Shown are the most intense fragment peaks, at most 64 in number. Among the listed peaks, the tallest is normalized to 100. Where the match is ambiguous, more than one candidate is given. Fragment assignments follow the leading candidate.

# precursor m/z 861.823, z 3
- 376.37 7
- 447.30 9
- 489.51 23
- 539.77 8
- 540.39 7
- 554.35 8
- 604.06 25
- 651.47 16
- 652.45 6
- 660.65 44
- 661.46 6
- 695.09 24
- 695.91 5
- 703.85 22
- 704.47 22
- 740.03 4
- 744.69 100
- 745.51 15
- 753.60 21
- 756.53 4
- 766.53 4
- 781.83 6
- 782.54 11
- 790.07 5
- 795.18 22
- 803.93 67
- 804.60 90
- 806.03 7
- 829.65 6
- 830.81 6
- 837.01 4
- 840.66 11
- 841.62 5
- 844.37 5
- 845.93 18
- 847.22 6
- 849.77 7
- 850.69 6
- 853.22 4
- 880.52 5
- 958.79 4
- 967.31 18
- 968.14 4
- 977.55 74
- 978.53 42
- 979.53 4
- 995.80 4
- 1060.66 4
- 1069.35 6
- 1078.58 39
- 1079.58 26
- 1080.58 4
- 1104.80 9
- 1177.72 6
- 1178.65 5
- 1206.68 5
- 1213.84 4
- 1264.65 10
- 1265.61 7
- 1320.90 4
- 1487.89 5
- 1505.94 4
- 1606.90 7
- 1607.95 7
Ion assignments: y1 at 376.37; y2 at 447.30; y4 at 651.47; y5 at 766.53; y6 at 880.52; y7 at 977.55; y8 at 1078.58; y8^2 at 539.77; y9 at 1177.72; y10 at 1264.65; b5^2 at 554.35; b6 at 1206.68; b6^2 at 604.06; b7^2 at 660.65; b8^2 at 703.85; b9 at 1505.94; b9^2 at 753.60; b10 at 1606.90; b13^2 at 967.31; b16^2 at 1104.80; b8-H2O^2 at 695.09; b9-H2O at 1487.89; b9-H2O^2 at 744.69; y7^2 or b4^2 at 489.51; b10-H2O^2 or y13-NH3^2 at 795.18; b10^2 or y13^2 at 803.93; y4 isotope at 652.45; y8 isotope at 1079.58; y9 isotope at 1178.65; y10 isotope at 1265.61; b10 isotope at 1607.95
Top candidate: [TMT6plex]-K[TMT6plex]VYEEVLSVTPNDGFAK[TMT6plex] - 99%
PTMs: a TMT 6/10/11-plex tag on the N-terminus, a TMT 6/10/11-plex tag on K1 and a TMT 6/10/11-plex tag on K17
Elemental formula: C110[13C]12H194N23[15N]3O34
Theoretical neutral mass: 2582.4564 Da
Explained intensity: 65%
Species: Homo sapiens
Neutral mass: 2582.447 Da
Residues the ladder does not order: K1-E5, G14-F15

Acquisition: The sample derives from Homo sapiens. Proteins were proteolysed with trypsin. Fragmentation was carried out by CID, with Orbitrap Fusion Lumos as the instrument. Fragment tolerance: 0.5 m/z.